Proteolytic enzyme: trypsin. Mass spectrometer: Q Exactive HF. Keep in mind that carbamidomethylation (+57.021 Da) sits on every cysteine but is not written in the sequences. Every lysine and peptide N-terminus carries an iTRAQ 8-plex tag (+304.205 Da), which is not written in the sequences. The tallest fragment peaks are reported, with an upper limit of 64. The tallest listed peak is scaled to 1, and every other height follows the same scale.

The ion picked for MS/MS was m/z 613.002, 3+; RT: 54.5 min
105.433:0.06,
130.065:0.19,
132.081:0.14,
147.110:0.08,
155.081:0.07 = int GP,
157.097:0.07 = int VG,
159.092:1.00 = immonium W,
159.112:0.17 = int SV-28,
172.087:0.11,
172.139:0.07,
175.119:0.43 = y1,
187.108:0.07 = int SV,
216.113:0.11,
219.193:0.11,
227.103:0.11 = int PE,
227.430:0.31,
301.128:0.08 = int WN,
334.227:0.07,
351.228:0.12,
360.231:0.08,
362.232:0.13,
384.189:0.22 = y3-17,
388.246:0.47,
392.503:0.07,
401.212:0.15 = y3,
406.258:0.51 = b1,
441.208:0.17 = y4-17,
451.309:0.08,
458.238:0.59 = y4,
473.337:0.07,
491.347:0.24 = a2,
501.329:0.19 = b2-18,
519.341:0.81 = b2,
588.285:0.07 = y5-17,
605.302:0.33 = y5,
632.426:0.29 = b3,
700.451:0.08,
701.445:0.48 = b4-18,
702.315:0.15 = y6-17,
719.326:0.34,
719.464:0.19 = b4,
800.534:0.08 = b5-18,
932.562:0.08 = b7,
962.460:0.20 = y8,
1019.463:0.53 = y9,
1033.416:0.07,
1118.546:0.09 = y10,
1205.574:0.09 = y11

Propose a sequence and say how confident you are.
TLLSVGGWNFGPER [99%]

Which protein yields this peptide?
Chitinase-3-like protein 1 (CHI3L1, Q8SPQ0), residues 92 to 105 (shared; other genes: 1).

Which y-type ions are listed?
y1, y3, y4, y5, y8, y9, y10 and y11.